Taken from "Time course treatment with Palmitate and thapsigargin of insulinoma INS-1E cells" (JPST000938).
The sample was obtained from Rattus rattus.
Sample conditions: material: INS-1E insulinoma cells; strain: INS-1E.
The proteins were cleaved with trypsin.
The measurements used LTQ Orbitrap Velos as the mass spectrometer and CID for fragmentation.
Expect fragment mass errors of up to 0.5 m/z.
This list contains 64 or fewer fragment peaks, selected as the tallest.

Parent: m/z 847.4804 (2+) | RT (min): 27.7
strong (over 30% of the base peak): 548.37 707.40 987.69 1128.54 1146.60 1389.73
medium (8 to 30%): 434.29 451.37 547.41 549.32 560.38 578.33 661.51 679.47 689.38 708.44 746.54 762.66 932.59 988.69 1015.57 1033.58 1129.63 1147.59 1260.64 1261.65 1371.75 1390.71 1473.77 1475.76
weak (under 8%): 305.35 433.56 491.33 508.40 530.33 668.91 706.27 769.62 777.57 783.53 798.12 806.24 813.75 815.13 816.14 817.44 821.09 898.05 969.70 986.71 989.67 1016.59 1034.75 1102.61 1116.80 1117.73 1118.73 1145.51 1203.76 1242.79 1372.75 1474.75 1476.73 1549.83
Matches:
- [+304.2054]-EGSEPQTLPK[+304.2054] 0.99
Elemental formula: C60[13C]14H124N18[15N]2O24; Monoisotopic mass: 1692.9508 Da; Precursor error: -2.7 ppm; Bond coverage: 8 of 9; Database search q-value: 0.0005; Residues the ladder does not order: P5-Q6
Ion assignments:
mz,ion
451.37,y1+ +K[+304.2054]
548.37,y2+ +P
661.51,y3+ +L
762.66,y4+ +T
987.69,y6+ +PQ
1116.80,y7+ +E
1203.76,y8+ +S
1260.64,y9+ +G
434.29,b1+ +[+304.2054]-E
491.33,b2+ +G
578.33,b3+ +S
707.40,b4+ +E
932.59,b6+ +PQ
1033.58,b7+ +T
1146.60,b8+ +L
530.33,y2-H2O+
969.70,y6-H2O+
1242.79,y9-H2O+
560.38,b3-H2O+
689.38,b4-H2O+
1015.57,b7-H2O+
1128.54,b8-H2O+
679.47,a4+
1118.73,a8+
549.32,y2+ isotope
708.44,b4+ isotope
988.69,y6+ isotope
1034.75,b7+ isotope
1147.59,b8+ isotope
1261.65,y9+ isotope